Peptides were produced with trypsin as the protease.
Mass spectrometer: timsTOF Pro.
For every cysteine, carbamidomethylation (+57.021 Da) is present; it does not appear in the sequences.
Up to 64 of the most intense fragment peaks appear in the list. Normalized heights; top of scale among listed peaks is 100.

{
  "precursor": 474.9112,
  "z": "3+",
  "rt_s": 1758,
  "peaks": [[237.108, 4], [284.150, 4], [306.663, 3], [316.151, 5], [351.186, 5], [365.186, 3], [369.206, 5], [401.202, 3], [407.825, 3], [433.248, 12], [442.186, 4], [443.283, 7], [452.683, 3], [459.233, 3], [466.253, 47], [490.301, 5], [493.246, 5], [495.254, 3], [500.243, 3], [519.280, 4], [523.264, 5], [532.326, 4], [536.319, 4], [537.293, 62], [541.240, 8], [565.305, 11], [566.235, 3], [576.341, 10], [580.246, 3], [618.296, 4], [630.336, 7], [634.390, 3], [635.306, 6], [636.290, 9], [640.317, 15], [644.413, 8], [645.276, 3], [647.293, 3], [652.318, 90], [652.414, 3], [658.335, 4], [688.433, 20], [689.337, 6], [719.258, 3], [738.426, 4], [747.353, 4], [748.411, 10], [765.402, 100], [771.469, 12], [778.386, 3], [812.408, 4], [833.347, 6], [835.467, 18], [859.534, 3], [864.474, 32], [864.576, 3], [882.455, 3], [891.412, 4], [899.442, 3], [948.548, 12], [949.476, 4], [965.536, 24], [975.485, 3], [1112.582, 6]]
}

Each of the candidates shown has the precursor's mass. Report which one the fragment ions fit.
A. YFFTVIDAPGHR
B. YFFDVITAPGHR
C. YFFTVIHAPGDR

A, namely YFFTVIDAPGHR.

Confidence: 0.99
Peak identities:
765.402	y7
652.318	y6
537.293	y5
466.253	y4
864.474	y8
965.536	y9
640.317	b5-18
541.240	b4-18
630.336	y11(2+)
1112.582	y10
635.306	y6-17
369.206	y3
658.335	b5